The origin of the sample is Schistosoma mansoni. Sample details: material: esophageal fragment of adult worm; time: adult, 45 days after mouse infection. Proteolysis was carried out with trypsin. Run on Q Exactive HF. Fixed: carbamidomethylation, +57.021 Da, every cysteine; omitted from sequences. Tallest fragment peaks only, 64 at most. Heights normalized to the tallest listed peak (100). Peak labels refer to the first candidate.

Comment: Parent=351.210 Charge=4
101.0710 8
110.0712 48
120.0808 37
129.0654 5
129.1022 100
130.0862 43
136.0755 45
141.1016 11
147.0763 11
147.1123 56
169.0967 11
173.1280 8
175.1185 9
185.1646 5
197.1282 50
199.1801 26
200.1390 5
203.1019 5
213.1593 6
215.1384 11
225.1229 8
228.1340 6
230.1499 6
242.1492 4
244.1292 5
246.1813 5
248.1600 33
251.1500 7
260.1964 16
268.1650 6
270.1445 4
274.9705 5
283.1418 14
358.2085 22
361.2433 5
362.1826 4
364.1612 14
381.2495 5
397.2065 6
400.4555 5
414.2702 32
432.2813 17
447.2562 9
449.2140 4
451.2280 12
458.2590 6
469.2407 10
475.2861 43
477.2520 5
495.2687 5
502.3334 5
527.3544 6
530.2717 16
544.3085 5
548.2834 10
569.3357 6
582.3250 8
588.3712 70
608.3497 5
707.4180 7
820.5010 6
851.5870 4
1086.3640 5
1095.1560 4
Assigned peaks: 110.0712: imm H, 129.1022: y1-H2O, 130.0862: y1-NH3, 147.1123: y1, 244.1292: y2-NH3, 358.2085: y3, 381.2495: int. PAIV, 397.2065: b4-NH3, 477.2520: y4-H2O, 495.2687: y4, 582.3250: b6, 608.3497: y5, 707.4180: y6, 820.5010: y7
Call: LGDKPAIVIHPNK
P(correct): 0.99
PTMs: none
Molecular formula: C64H108N18O17
Theoretical neutral mass: 1400.8140 Da
Bond coverage: 6 of 12
From protein: Putative p30 dbc protein (G4VSY1)
Residues: 497-509
Protein's organism: Schistosoma mansoni
Neutral mass: 1400.811 Da
Order taken from the database: L1-A6, P11-N12